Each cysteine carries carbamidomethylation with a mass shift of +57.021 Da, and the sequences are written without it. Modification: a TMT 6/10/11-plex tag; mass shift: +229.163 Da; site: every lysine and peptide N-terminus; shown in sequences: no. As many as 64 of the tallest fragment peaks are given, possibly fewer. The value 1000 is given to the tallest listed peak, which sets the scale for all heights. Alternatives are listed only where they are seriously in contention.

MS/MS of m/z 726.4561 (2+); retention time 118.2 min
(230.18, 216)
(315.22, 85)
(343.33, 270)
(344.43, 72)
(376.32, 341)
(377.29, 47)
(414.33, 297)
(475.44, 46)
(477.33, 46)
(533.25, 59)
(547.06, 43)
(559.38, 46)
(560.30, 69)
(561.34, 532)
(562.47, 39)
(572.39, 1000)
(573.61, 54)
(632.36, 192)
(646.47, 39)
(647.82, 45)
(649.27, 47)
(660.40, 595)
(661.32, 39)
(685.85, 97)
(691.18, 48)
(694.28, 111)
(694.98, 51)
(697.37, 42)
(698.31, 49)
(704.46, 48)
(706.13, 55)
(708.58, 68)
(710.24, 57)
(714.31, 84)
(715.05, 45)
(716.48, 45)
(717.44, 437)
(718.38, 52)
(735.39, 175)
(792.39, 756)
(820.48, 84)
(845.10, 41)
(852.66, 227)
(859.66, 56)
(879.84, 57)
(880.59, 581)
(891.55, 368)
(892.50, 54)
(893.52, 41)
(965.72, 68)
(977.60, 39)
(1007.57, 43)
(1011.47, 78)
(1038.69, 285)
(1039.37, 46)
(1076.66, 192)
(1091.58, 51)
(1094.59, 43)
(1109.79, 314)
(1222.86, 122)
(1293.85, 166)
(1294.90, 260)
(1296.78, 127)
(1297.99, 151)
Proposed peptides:
1. LAFVGYPVK	very high
Theoretical neutral mass: 1450.8954 Da
Precursor error: +1.6 ppm
Share of listed intensity explained: 63%
Bonds covered: 8 of 8
Ion assignments:
(230.18, 216) (?)
(315.22, 85) (a1+)
(343.33, 270) (b1+)
(344.43, 72) (?)
(376.32, 341) (y1+)
(377.29, 47) (y1+ isotope)
(414.33, 297) (b2+)
(475.44, 46) (y2+)
(477.33, 46) (?)
(533.25, 59) (?)
(547.06, 43) (?)
(559.38, 46) (?)
(560.30, 69) (?)
(561.34, 532) (b3+)
(562.47, 39) (b3+ isotope)
(572.39, 1000) (y3+)
(573.61, 54) (?)
(632.36, 192) (a4+)
(646.47, 39) (?)
(647.82, 45) (?)
(649.27, 47) (?)
(660.40, 595) (b4+)
(661.32, 39) (b4+ isotope)
(685.85, 97) (?)
(691.18, 48) (?)
(694.28, 111) (?)
(694.98, 51) (?)
(697.37, 42) (?)
(698.31, 49) (?)
(704.46, 48) (?)
(706.13, 55) (?)
(708.58, 68) (?)
(710.24, 57) (?)
(714.31, 84) (?)
(715.05, 45) (?)
(716.48, 45) (?)
(717.44, 437) (?)
(718.38, 52) (?)
(735.39, 175) (y4+)
(792.39, 756) (y5+)
(820.48, 84) (?)
(845.10, 41) (?)
(852.66, 227) (?)
(859.66, 56) (?)
(879.84, 57) (?)
(880.59, 581) (b6+)
(891.55, 368) (y6+)
(892.50, 54) (y6+ isotope)
(893.52, 41) (?)
(965.72, 68) (?)
(977.60, 39) (b7+)
(1007.57, 43) (?)
(1011.47, 78) (?)
(1038.69, 285) (y7+)
(1039.37, 46) (?)
(1076.66, 192) (b8+)
(1091.58, 51) (?)
(1094.59, 43) (?)
(1109.79, 314) (y8+)
(1222.86, 122) (?)
(1293.85, 166) (?)
(1294.90, 260) (?)
(1296.78, 127) (?)
(1297.99, 151) (?)

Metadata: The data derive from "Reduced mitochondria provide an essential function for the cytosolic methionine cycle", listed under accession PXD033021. The sample under study is from Paratrimastix pyriformis. Recorded for this sample: material: cells; tmt channels: differential centrifugation subcellular fractions (LOPIT). Digest: trypsin. MS/MS on Orbitrap Fusion, fragmentation by CID. The fragment scans are low resolution (about ±0.5 m/z).